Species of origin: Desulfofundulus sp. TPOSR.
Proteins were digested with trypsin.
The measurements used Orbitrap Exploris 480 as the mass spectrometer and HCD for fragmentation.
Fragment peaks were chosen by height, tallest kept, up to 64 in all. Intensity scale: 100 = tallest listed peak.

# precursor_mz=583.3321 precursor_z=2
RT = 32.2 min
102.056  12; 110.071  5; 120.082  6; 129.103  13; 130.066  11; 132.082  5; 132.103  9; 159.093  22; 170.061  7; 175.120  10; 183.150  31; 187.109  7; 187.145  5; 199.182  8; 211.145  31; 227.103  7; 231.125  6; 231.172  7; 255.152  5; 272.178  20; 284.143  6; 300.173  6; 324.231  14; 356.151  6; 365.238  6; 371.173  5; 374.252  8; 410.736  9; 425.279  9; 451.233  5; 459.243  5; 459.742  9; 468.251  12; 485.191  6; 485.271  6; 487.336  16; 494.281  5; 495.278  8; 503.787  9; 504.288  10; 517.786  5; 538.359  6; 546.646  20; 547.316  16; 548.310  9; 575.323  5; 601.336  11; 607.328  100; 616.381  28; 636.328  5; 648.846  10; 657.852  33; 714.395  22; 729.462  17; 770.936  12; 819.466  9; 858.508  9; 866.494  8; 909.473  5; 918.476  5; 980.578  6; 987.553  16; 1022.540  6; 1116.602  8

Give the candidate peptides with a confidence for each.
{"WLKHPWSVL": 0.98}

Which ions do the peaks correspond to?
132.103 -> y1; 231.172 -> y2; 504.288 -> y4; 601.336 -> y5; 866.494 -> y7; 300.173 -> b2; 468.251 -> b7(2+); 517.786 -> b8(2+); 547.316 -> b4-H2O; 918.476 -> b7-NH3; 459.243 -> b7-H2O(2+); 459.742 -> b7-NH3(2+); 272.178 -> a2; 110.071 -> Imm-H; 159.093 -> Imm-W

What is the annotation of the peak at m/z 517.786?
m/z 517.786 is labelled b8(2+), which refers to the first 8 residues (WLKHPWSV), charge 2+.

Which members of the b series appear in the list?
b2, b7 and b8.

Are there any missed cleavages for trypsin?
Cleavage was missed after K3, for a total of 1.

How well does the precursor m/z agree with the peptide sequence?
Since the calculated m/z is 583.3295, the error works out to +4.5 ppm.